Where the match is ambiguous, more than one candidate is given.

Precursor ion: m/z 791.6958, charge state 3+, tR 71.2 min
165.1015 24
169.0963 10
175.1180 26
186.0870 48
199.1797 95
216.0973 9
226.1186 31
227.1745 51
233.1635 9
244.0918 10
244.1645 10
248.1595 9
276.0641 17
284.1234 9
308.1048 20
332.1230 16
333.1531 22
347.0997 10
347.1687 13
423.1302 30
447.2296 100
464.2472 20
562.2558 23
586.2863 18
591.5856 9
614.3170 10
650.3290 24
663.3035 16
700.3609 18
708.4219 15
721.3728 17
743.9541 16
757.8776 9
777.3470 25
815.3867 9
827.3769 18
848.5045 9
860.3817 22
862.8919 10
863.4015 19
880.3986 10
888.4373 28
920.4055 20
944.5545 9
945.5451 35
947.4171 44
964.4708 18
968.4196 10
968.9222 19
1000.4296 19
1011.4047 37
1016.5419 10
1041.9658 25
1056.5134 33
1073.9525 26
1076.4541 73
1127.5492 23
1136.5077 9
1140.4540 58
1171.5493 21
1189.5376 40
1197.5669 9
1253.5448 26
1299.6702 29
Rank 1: LIFC[Carbamidomethyl]DAGTNKIESM[Oxidation]NTDGSQR, secure, 99%
Modified residues: carbamidomethylation on C4 and oxidation on M14
Formula: C96H157N29O37S2
Theoretical neutral mass: 2372.0737 Da
Error: -3.4 ppm
Order not fixed by the main ion series: G7-K10, S13-N15, G18-Q20
Explained peaks: 175.1180: y(1); 447.2296: y(4); 562.2558: y(5); 663.3035: y(6); 1011.4047: y(9); 1140.4540: y(10); 1253.5448: y(11); 827.3769: y(15)^2; 862.8919: y(16)^2; 920.4055: y(17)^2; 1000.4296: y(18)^2; 1073.9525: y(19)^2; 227.1745: b(2); 860.3817: y(8)-CH4SO; 947.4171: y(9)-CH4SO; 1076.4541: y(10)-CH4SO; 1189.5376: y(11)-CH4SO; 968.4196: y(18)-CH4SO^2; 199.1797: a(2); 244.0918: internal DAG; 347.0997: internal C[Carbamidomethyl]DA; 423.1302: internal FC[Carbamidomethyl]D; 863.4015: y(16)^2 M+1; 968.9222: y(18)-CH4SO^2 M+1

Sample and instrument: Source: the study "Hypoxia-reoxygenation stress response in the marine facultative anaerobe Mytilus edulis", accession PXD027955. In terms of species, the sample is from Mytilus edulis. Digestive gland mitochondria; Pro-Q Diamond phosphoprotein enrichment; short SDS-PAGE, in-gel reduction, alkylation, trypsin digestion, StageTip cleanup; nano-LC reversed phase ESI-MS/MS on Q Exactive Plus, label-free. Conditions of this sample: material: digestive gland mitochondria; extract: phosphoprotein enrichment; treatment: normoxic control. The protease here was trypsin.